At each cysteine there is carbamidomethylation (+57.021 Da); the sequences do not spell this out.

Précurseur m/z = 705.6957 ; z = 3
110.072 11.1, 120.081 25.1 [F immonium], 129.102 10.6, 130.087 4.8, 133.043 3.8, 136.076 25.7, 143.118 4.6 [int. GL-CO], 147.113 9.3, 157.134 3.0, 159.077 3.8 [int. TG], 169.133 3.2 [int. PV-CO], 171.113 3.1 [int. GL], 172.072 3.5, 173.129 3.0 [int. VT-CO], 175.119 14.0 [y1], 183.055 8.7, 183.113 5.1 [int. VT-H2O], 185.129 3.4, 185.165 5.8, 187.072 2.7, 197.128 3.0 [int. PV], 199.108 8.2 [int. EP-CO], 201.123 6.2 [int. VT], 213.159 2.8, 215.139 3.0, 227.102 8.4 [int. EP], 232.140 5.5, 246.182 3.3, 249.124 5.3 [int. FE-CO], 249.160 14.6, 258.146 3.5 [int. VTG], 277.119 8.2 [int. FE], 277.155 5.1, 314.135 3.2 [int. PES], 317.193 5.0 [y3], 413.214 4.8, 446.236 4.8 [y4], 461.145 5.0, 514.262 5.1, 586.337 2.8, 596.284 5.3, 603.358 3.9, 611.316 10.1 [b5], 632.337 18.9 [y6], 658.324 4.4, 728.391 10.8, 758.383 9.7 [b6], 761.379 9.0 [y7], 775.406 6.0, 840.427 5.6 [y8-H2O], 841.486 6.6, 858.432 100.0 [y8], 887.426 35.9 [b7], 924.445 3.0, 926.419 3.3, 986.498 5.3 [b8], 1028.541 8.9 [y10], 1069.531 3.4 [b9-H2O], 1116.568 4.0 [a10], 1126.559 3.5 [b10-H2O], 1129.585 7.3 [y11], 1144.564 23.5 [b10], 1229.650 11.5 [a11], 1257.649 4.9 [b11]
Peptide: EREPVFEVTGLPESVEAAR, 99%
Mods: none | Share of listed intensity explained: 67% | Bond coverage: 12 of 18 | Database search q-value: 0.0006 | Precursor neutral mass: 2114.065 Da | Residues whose order the peaks leave open: E1-V5, S14-V15

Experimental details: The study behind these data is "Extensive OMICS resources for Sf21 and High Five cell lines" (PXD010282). The study's record names Spodoptera frugiperda and Trichoplusia ni. Sample conditions: strain: Sf21; material: cells; extract: tryptic peptides, high pH reversed-phase prefractionated; method: MaxQuant Andromeda peak list, HCD FTMS. The enzyme used for digestion was trypsin. Multiply charged fragments may be listed at their singly charged m/z, since the data were charge-deconvoluted.